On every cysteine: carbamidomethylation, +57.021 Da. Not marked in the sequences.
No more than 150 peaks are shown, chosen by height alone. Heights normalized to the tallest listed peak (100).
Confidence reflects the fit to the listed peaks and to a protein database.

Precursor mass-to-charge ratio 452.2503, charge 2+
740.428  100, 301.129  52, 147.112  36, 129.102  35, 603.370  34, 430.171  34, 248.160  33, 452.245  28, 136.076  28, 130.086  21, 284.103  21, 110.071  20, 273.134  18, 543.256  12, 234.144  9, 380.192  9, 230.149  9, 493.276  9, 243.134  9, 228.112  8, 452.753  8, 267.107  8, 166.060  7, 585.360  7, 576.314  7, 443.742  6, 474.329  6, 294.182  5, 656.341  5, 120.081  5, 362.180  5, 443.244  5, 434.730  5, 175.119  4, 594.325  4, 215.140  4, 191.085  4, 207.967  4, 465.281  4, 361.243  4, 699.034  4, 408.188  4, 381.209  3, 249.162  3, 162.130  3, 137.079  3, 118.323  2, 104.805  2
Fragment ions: 147.112 y1; 248.160 y2; 361.243 y3; 474.329 y4; 603.370 y5; 740.428 y6; 301.129 b2; 430.171 b3; 543.256 b4; 656.341 b5; 129.102 y1-H2O; 130.086 y1-NH3; 230.149 y2-H2O; 585.360 y5-H2O; 273.134 a2; 443.244 prec-H2O 2+; 215.140 internal-IT; 243.134 internal-EL; 267.107 internal-HE; 362.180 internal-HEL-H2O; 380.192 internal-HEL; 493.276 internal-HELI; 110.071 Imm-H; 136.076 Imm-Y; 137.079 Imm-Y isotope; 249.162 y2 isotope
Candidate: YHELITK 99%
Mods: none; Theoretical neutral mass: 902.4862 Da; Error: -0.1 ppm; Backbone bonds with an ion: 6 of 6; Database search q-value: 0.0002; Precursor neutral mass: 902.486 Da

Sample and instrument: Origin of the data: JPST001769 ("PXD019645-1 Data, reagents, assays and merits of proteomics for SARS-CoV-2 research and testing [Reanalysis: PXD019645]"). Digested with trypsin. Spectrometer: Orbitrap Fusion Lumos.